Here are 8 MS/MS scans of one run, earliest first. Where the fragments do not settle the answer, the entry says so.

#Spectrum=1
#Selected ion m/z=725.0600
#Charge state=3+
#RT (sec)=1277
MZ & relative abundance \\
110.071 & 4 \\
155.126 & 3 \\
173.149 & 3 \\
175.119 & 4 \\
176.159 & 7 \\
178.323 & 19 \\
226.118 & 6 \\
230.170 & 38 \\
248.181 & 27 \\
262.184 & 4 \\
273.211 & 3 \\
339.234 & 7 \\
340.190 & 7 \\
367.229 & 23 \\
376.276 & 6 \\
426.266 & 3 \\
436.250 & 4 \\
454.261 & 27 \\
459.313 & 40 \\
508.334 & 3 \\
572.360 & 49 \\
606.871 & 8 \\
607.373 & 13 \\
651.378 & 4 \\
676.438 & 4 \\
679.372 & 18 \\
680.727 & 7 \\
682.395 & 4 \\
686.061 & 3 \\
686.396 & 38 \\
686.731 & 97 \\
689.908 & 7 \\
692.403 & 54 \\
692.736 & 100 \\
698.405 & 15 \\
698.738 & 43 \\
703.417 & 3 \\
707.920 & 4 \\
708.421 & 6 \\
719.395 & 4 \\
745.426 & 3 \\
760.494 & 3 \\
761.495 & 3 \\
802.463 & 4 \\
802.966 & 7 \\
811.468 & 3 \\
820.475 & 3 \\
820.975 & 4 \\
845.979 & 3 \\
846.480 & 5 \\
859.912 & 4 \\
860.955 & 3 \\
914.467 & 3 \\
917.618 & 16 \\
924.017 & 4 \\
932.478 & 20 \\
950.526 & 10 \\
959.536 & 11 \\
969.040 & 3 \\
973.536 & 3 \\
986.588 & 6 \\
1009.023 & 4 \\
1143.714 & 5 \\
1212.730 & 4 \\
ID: [TMT6plex]-HSPQPSS[Phospho]PEPSK[TMT6plex]K[TMT6plex] (prob. 0.98)
Precursor error: +1.5 ppm
From protein: Junctophilin-1 (Jph1, Q9ET80)
Precursor neutral mass: 2172.158 Da
Stretches of unproven order: P3-Q4, P5-S7, P8-E9, P10-K12
Interpreted peaks: 110.07 imm. H, 230.17 whole tag, 339.23 a1, 340.19 b4++, 367.23 b1, 376.28 y1, 426.27 a2, 436.25 b2-H2O, 454.26 b2, 459.31 y4++, 572.36 y6++, 606.87 y7-H3PO4++, 651.38 a4, 679.37 b4, 692.40 precursor-H3PO4+++, 692.74 precursor-H3PO4+++ isotope, 811.47 y11-H3PO4++, 917.62 y4, 932.48 b7-H3PO4, 1143.71 y6, 1212.73 y7-H3PO4

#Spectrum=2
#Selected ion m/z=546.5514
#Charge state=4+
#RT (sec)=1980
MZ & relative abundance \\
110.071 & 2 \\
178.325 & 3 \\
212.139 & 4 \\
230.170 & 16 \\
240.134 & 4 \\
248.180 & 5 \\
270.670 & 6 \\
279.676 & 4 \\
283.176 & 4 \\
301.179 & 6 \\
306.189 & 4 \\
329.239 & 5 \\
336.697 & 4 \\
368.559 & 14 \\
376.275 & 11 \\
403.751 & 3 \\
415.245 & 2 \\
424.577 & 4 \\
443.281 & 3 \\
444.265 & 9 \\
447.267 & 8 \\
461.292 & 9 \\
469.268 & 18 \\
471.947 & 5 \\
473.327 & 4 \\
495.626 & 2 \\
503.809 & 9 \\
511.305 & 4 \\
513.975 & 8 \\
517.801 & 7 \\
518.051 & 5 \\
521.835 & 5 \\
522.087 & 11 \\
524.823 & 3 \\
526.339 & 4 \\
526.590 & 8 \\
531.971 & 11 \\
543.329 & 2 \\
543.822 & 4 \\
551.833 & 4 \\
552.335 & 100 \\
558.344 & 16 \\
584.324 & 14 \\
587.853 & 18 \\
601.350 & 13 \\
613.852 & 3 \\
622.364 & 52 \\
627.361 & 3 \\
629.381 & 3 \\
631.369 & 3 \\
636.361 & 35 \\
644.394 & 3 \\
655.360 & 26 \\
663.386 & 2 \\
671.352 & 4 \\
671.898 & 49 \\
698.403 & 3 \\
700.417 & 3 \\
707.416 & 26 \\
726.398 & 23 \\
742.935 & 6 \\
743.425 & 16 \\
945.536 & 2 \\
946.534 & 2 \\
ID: [TMT6plex]-VDRAAVS[Phospho]APLSHHRK[TMT6plex] at M+1 (prob. 0.99)
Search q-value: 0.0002
From protein: Histidine-rich calcium-binding protein (Hrc, Q9WVE4)
Precursor neutral mass: 2182.176 Da (M+1 peak)
Stretches of unproven order: R3-V6, H12-R14
Interpreted peaks: 110.07 imm. H, 230.17 whole tag, 329.24 b1, 368.56 y7+++, 376.28 y1, 403.75 y4++, 444.27 b2, 447.27 y5++, 503.81 y6++, 543.33 y7-H2O++, 543.82 y7-NH3++, 552.34 y7++, 587.85 y8++, 622.36 y9-H3PO4++, 671.35 y9++, 671.90 y10-H3PO4++, 707.42 y11-H3PO4++, 742.94 y12-H3PO4++

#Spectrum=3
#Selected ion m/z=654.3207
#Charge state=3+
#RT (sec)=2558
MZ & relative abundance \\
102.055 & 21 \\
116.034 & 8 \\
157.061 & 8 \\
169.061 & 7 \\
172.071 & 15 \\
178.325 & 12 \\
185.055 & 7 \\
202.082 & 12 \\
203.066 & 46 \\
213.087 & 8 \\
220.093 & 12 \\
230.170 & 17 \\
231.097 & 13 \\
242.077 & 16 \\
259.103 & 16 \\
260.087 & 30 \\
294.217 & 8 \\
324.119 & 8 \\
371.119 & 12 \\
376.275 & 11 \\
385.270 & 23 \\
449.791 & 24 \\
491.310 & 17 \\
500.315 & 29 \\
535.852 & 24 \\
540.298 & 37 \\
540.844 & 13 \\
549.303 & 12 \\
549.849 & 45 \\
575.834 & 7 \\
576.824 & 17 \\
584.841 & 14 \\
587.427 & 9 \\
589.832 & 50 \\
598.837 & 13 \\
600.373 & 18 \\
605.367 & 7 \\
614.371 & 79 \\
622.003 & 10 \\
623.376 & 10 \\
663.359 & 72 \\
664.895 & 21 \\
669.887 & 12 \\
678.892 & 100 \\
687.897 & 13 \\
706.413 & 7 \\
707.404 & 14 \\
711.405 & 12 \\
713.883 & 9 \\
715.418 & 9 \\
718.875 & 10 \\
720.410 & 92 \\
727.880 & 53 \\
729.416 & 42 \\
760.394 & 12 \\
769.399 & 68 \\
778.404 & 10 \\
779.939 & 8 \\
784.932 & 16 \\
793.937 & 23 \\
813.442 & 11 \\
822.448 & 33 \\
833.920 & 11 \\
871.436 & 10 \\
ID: [TMT6plex]-K[TMT6plex]LS[Phospho]ETVEETEGNS (prob. 0.99)
Precursor error: -2.1 ppm
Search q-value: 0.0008
From protein: Titin (Ttn, A2ASS6)
Precursor neutral mass: 1959.940 Da
Stretches of unproven order: L2-T5, E10-G11, N12-S13
Interpreted peaks: 102.06 imm. E, 172.07 internal GN, 202.08 y2-H2O, 203.07 y2-NH3, 213.09 internal ET-H2O, 220.09 y2, 230.17 whole tag, 231.10 internal ET, 259.10 y3-H2O, 260.09 y3-NH3, 294.22 b1++, 385.27 b3-H3PO4++, 449.79 b4-H3PO4++, 500.32 b5-H3PO4++, 540.30 b5-H2O++, 549.30 b5++, 549.85 b6-H3PO4++, 587.43 b1, 589.83 b6-H2O++, 598.84 b6++, 614.37 b7-H3PO4++, 663.36 b7++, 678.89 b8-H3PO4++, 718.88 b8-H2O++, 727.88 b8++, 729.42 b9-H3PO4++, 769.40 b9-H2O++, 778.40 b9++, 793.94 b10-H3PO4++, 822.45 b11-H3PO4++, 833.92 b10-H2O++, 871.44 b11++

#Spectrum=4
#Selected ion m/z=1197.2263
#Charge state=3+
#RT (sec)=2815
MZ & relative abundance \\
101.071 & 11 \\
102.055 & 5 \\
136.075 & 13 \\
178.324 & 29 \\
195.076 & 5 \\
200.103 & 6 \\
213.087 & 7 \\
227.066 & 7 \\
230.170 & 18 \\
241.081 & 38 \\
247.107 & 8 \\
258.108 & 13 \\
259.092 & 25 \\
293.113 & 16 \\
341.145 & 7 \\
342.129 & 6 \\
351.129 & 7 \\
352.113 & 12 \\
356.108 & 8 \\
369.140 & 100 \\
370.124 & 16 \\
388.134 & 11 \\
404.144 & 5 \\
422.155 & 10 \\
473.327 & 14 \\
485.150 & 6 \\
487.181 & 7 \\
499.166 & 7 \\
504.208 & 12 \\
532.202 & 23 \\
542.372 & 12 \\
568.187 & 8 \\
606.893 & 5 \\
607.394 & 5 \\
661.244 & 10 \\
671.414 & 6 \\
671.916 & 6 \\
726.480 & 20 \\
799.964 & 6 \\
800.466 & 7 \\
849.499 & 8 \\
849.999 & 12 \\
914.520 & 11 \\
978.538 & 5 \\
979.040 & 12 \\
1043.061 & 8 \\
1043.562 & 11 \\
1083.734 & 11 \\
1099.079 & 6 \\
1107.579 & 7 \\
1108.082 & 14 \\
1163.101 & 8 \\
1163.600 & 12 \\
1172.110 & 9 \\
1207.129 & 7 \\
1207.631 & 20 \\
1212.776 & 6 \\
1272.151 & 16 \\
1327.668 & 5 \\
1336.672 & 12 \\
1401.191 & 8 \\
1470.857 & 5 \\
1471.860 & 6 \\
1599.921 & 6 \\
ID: [TMT6plex]-TQLQHK[TMT6plex]FEQVVALM[Oxidation]ENNIYEC[Methylthio]YS[Phospho]EA at M+2 (prob. 0.25); alternatively [TMT6plex]-TQLQHK[TMT6plex]FEQVVALM[Oxidation]ENNIYEC[Methylthio]Y[Phospho]SEA at M+2 (prob. 0.05); alternatively [TMT6plex]-TQLQHK[TMT6plex]FEQVVALM[Oxidation]ENNIY[Phospho]EC[Methylthio]YSEA at M+2 (prob. 0.05); alternatively something unlisted (prob. 0.65)
Positional isomers that this scan does not fully resolve.
Precursor neutral mass: 3588.657 Da (M+2 peak)
Interpreted peaks for the first candidate: 101.07 imm. Q, 102.06 imm. E, 136.08 imm. Y, 230.17 whole tag, 671.41 b7++, 671.92 b7++ isotope, 799.96 b9++, 800.47 b9++ isotope, 849.50 b10++, 850.00 b10++ isotope, 1470.86 b8, 1471.86 b8 isotope

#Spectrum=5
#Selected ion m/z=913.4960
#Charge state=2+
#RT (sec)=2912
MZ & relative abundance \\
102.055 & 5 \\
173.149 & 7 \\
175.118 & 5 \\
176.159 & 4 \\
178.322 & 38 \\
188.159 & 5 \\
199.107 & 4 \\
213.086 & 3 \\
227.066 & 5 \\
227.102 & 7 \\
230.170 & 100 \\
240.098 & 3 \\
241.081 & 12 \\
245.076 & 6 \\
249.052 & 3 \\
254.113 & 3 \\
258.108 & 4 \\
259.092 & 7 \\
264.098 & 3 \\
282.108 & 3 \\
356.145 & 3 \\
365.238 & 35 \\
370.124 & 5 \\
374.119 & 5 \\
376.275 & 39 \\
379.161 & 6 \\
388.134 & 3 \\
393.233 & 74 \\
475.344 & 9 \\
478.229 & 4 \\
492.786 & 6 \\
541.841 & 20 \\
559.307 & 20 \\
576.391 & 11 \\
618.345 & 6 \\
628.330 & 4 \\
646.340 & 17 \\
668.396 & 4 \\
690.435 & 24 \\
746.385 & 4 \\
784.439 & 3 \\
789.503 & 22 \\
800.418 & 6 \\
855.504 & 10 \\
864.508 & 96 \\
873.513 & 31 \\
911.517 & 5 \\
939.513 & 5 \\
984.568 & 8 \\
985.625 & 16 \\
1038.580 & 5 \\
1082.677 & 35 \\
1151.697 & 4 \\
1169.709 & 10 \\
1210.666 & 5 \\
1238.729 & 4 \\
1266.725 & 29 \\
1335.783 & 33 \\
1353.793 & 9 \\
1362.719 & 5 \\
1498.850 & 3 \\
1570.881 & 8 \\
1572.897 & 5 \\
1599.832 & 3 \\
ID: [TMT6plex]-YPS[Phospho]SPPVVNTVK[TMT6plex] (prob. 0.80); alternatively [TMT6plex]-YPSS[Phospho]PPVVNTVK[TMT6plex] (prob. 0.15)
Positional isomers that this scan does not fully resolve.
From protein: Carboxylesterase 1D (Ces1d, Q8VCT4)
Precursor neutral mass: 1824.977 Da
Interpreted peaks for the first candidate: 230.17 whole tag, 365.24 a1, 376.28 y1, 393.23 b1, 475.34 y2, 541.84 y8++, 559.31 b3-H3PO4, 576.39 y3, 646.34 b4-H3PO4, 668.40 y11-H3PO4++, 690.44 y4, 789.50 y5, 864.51 precursor-H3PO4++, 939.51 b7-H3PO4, 985.63 y7, 1038.58 b8-H3PO4, 1082.68 y8, 1151.70 y9-H2O, 1169.71 y9, 1238.73 y10-H3PO4, 1335.78 y11-H3PO4

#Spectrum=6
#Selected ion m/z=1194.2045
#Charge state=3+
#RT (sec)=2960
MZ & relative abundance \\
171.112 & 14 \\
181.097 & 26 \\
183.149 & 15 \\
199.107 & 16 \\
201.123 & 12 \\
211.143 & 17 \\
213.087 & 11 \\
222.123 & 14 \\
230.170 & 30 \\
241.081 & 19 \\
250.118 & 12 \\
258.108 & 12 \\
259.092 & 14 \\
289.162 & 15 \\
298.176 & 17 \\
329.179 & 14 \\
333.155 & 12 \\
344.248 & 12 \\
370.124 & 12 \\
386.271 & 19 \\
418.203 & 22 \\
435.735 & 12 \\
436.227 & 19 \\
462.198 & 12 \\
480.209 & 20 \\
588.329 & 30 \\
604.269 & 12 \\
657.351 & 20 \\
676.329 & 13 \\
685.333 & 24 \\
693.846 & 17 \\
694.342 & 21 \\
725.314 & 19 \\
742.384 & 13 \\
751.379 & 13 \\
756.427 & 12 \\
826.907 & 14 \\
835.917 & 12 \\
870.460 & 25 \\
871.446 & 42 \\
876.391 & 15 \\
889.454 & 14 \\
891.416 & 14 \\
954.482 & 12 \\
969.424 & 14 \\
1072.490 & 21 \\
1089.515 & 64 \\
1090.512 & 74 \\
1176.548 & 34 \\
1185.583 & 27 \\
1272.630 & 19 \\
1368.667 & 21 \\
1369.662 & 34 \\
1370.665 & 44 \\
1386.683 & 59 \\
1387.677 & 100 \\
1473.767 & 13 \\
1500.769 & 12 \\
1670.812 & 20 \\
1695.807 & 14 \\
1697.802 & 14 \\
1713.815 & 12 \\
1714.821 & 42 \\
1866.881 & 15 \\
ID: [TMT6plex]-RSN[Deamidated]SVDTGPS[Phospho]S[Phospho]SLSTPTEPLSPTSSLGEERN at M+1 (prob. 0.15); alternatively [TMT6plex]-RS[Phospho]NSVDTGPSSSLST[Phospho]PTEPLSPTSSLGEERN at M+2 (prob. 0.10); alternatively [TMT6plex]-RSNS[Phospho]VDTGPSSSLST[Phospho]PTEPLSPTSSLGEERN at M+2 (prob. 0.10); alternatively [TMT6plex]-RS[Phospho]NSVDTGPSSSLS[Phospho]TPTEPLSPTSSLGEERN at M+2 (prob. 0.05); alternatively something unlisted (prob. 0.60)
Precursor neutral mass: 3579.592 Da (M+1 peak)
Interpreted peaks for the first candidate: 230.17 whole tag, 289.16 y2, 298.18 internal PLS, 329.18 b4-H2O++, 386.27 b1, 418.20 y3, 436.23 b6-H2O++, 588.33 b3, 604.27 y5, 657.35 b4-H2O, 685.33 y13-NH3++, 693.85 y13++, 694.34 y13++ isotope, 871.45 b6-H2O, 889.45 b6, 891.42 y8, 1072.49 y10-NH3, 1089.52 y10, 1090.51 y10 isotope, 1176.55 y11, 1368.67 y13-H2O, 1369.66 y13-NH3, 1370.67 y13-NH3 isotope, 1386.68 y13, 1387.68 y13 isotope, 1695.81 y16-H2O, 1713.82 y16, 1714.82 y16 isotope

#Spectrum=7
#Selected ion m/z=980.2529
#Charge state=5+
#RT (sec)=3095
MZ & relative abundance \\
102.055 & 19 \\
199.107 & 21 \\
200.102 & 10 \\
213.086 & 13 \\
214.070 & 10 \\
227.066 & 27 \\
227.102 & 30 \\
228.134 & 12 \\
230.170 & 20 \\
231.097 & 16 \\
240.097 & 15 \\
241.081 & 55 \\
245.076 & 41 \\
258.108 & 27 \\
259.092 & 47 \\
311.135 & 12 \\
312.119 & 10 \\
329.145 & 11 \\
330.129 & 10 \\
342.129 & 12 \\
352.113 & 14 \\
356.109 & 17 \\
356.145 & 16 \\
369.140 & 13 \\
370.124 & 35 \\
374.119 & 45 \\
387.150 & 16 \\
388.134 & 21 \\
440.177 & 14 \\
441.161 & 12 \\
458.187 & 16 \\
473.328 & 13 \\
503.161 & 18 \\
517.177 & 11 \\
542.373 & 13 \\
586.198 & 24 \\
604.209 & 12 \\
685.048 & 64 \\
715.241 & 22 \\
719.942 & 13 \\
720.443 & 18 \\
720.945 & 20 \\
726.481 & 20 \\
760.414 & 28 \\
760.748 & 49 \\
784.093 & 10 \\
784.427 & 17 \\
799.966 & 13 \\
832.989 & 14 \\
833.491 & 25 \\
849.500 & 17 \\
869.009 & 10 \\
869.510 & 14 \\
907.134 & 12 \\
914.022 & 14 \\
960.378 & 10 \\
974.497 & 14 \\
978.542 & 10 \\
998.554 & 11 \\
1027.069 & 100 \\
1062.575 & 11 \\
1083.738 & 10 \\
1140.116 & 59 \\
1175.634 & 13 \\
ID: [TMT6plex]-ETEQVEEQY[Phospho]EEEEEAQEEEVQEEAPEPEEK[TMT6plex]PRPK[TMT6plex] (prob. 0.45); alternatively [TMT6plex]-ET[Phospho]EQVEEQYEEEEEAQEEEVQEEAPEPEEK[TMT6plex]PRPK[TMT6plex] (prob. 0.15); alternatively something unlisted (prob. 0.40)
Positional isomers that this scan does not fully resolve.
Precursor neutral mass: 4896.228 Da
Interpreted peaks for the first candidate: 102.06 imm. E, 230.17 whole tag, 473.33 y2, 542.37 y5++, 719.94 y8++, 720.44 y8++ isotope, 720.95 y8++ 2nd isotope, 726.48 y4, 784.09 y16+++, 784.43 y16+++ isotope, 832.99 y10++, 833.49 y10++ isotope, 1083.74 y5, 1175.63 y16++

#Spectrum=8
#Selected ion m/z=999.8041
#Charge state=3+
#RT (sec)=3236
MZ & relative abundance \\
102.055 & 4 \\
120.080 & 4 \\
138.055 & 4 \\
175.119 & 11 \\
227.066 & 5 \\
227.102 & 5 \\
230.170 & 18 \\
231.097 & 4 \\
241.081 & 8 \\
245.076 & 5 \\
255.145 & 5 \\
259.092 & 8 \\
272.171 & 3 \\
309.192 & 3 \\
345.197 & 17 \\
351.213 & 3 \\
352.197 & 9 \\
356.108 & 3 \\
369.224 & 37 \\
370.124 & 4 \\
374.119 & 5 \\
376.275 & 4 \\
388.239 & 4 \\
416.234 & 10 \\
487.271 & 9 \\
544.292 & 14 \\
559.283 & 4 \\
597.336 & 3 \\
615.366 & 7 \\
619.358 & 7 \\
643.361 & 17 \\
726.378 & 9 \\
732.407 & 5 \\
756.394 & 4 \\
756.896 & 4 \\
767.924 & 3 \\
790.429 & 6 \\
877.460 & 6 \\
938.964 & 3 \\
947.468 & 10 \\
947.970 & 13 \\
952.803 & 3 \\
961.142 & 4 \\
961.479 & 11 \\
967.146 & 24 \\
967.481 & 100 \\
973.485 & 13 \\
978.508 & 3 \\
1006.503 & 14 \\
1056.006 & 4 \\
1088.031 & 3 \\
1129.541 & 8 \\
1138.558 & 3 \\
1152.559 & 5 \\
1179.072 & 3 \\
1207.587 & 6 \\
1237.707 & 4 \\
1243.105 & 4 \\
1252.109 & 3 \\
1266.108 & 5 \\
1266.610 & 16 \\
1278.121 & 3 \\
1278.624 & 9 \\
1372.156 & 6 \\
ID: [TMT6plex]-N[Deamidated]AAGVFS[Phospho]EPSESTGAITARDEVEPPR (prob. 0.90)
Precursor error: -2.1 ppm
From protein: Titin (Ttn, A2ASS6)
Precursor neutral mass: 2996.390 Da
Stretches of unproven order: S7-S12, T13-D20, V22-E23
Interpreted peaks: 102.06 imm. E, 120.08 imm. F, 175.12 y1, 230.17 whole tag, 255.15 y2-NH3, 272.17 y2, 345.20 b1, 351.21 y3-H2O, 352.20 y3-NH3, 369.22 y3, 388.24 a2, 416.23 b2, 487.27 b3, 544.29 b4, 597.34 y5, 615.37 a5, 643.36 b5, 726.38 y6, 756.39 y14++, 756.90 y14++ isotope, 790.43 b6, 947.47 y18-H2O++, 947.97 y18-H2O++ isotope, 967.15 precursor-H3PO4+++, 1152.56 y10-NH3, 1266.11 b23-H3PO4++, 1278.12 y25-H3PO4++, 1278.62 y25-H3PO4++ isotope

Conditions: Origin (species): Mus musculus. Recorded for this sample: strain: C57BL/6J; material: quadriceps muscle; extract: TiO2 phosphopeptide enrichment (acetyl-lysine flow-through); sex: female; mixed groups: young, aged, aged + Corylin, pooled reference. Protease for the digest: trypsin. MS used: Orbitrap Fusion Lumos.